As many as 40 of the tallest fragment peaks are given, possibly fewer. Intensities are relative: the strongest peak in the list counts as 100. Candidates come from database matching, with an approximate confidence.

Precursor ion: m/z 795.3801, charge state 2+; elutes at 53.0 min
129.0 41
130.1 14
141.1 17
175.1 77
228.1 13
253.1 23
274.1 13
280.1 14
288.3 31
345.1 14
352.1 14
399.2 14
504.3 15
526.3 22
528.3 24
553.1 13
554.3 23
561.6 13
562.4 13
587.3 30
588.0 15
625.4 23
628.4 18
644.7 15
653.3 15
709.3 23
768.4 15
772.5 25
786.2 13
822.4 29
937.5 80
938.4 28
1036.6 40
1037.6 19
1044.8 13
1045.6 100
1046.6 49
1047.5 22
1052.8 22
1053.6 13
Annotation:
175.1: y1
562.4: y4
709.3: y5
822.4: y6
937.5: y7
1036.6: y8
644.7: y10^2
554.3: b5
653.3: b6
768.4: b7
274.1: a3
526.3: a5
399.2: y3 or b4-18
587.3: y9^2 or b10-18^2
786.2: precursor-18^2
938.4: y7 13C
1037.6: y8 13C
Putative peptide: MGIDHVDIFYSHR
Conf.: almost certain, 99%
Modifications: none
Precursor error: +0.0 ppm
Matched intensity: 46%
Protein match: Oxidoreductase, aldo/keto reductase family (MSMEI_6564, I7FNY1)
Taxon: Mycolicibacterium smegmatis
Order not shown by the fragments: M1-I3, D4-H5, Y10-H12

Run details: The biological source of the sample is Mycolicibacterium smegmatis. Experimental condition: material: whole cells; medium: Middlebrook 7H9; time: mid-exponential phase (OD600 0.8); genotype: nagA deletion mutant. Digestion of the proteins employed trypsin. Spectra from Orbitrap Fusion. MS2 resolution: low (0.5 m/z tolerance).